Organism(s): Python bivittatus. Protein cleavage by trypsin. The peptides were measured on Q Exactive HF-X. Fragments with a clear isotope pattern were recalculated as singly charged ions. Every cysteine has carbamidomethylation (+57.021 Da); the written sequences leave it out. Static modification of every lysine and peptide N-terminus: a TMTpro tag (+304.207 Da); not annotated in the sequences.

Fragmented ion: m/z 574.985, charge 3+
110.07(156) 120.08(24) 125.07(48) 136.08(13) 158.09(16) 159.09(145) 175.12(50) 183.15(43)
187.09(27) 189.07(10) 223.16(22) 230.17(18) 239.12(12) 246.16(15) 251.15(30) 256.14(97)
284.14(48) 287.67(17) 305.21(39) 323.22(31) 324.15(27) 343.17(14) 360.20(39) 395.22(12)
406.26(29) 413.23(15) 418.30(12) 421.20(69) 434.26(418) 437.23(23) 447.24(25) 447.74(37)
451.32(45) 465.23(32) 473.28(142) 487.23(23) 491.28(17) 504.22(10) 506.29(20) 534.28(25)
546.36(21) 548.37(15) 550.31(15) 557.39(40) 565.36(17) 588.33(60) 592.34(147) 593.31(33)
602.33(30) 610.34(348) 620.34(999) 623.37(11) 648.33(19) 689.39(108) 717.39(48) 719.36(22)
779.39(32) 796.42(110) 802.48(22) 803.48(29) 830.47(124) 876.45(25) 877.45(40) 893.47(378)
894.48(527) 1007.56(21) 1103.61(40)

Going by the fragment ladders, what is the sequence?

Taking the precursor at m/z 574.985 with its charge of 3+, we get a neutral mass of 1721.933 Da.

y series, read from the C-terminus, beginning at water plus a proton (19.018):
y1 175.12: +156.10 = R
y2 246.16: +71.04 = A
y3 360.20: +114.04 = N
y4 473.28: +113.08 = L/I
y5 610.34: +137.06 = H
y6 796.42: +186.08 = W
y7 893.47: +97.05 = P
y9 1103.61: +210.14 = tentatively L/I + P, order unknown
From the last y ion to the intact peptide (MH+): 619.33 = tentatively E + W, after taking off the terminal +304.21, order unknown

b-ion ladder, read starting at the N-terminus, from a single proton (1.007):
b1 434.26: +433.25 = E with the terminal +304.21
b2 620.34: +186.08 = W
b3 717.39: +97.05 = P
b4 830.47: +113.08 = L/I

Result: EWPIPWHLNAR, 1721.933 Da (calculated). These steps cannot tell L from I.

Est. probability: 0.99
Assigned peaks: b2 620.34 | b1 434.26 | y7 893.47 | y5 610.34 | H immonium 110.07 | a2 592.34 | W immonium 159.09 | y4 473.28 | b4 830.47 | y6 796.42 | a3 689.39 | internal-WP-CO 256.14 | internal-PWH 421.20 | y1 175.12 | internal-WP 284.14 | b3 717.39 | y9 1103.61 | y3 360.20 | whole tag 305.21 | y5-NH3 593.31 | y6-NH3 779.39 | internal-HL 251.15 | b2-H2O 602.33 | a1 406.26 | internal-WH 324.15 | internal-IPWH 534.28 | y7-NH3 876.45 | y7²⁺ 447.24 | internal-WHL 437.23 | internal-PWHLNA 719.36 | a4 802.48 | internal-HL-CO 223.16 | internal-PWHLN 648.33 | y1-NH3 158.09 | y2 246.16 | y3-NH3 343.17